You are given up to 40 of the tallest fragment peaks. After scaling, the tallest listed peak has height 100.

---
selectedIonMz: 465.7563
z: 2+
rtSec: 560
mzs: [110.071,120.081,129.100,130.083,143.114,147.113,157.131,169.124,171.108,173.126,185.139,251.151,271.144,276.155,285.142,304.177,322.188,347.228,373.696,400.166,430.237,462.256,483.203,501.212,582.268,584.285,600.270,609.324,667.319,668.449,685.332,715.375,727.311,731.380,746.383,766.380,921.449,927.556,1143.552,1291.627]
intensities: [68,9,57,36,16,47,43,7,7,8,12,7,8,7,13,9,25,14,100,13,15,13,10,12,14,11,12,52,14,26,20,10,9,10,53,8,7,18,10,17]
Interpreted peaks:
110.071  Imm-H
120.081  Imm-F
147.113  y1
157.131  a2
251.151  internal-LH
304.177  b3-H2O
322.188  b3
347.228  y3
373.696  y6++
430.237  y7++
462.256  y4
501.212  internal-HFDT
584.285  b5
609.324  y5
667.319  b6-H2O
685.332  b6
746.383  y6
Proposed peptide: ALHFDTVK [0.99]
Elemental formula: C43H67N11O12
Intensity explained: 60%
Cleavages seen: 7 of 7

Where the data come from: Digestion enzyme: trypsin.